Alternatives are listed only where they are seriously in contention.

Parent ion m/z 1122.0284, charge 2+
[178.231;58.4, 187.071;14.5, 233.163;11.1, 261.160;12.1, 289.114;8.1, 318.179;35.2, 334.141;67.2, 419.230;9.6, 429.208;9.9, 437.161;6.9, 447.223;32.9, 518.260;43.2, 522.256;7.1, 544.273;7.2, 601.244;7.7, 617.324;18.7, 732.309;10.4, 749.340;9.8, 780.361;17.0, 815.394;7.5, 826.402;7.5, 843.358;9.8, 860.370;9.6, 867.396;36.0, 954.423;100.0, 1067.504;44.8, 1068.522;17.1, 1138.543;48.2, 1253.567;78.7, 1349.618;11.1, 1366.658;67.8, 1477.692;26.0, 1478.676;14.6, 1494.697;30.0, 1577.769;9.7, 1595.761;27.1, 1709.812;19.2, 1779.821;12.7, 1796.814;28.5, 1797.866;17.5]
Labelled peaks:
b2: 187.071
y2: 261.160
y3: 318.179
b3: 334.141
a4: 419.230
b4-18: 429.208
b4: 447.223
y5: 518.260
y6: 617.324
b7-17: 732.309
b7: 749.340
y7: 780.361
b8-17: 860.370
y8: 867.396
y9: 954.423
y10: 1067.504
y11: 1138.543
y12: 1253.567
y13-17: 1349.618
y13: 1366.658
y14-17: 1477.692
y14: 1494.697
y15-18: 1577.769
y15: 1595.761
y16: 1709.812
b17-17: 1779.821
b17: 1796.814
Putative IDs:
#1 GEFLSNTQLDALSSM(diox)VAEGNK	0.90
PTMs: dioxidation on M15
Formula: C93H151N25O37S
Calculated mass: 2242.0423 Da
Share of listed intensity explained: 82%
Measured neutral mass: 2242.042 Da

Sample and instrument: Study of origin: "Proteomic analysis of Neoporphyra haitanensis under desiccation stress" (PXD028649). The analysed material came from Pyropia haitanensis. Recorded for this sample: material: thalli; treatment: desiccation to 5% relative water content. Protease for the digest: trypsin. Note that the data were acquired on Orbitrap Fusion Lumos with HCD fragmentation.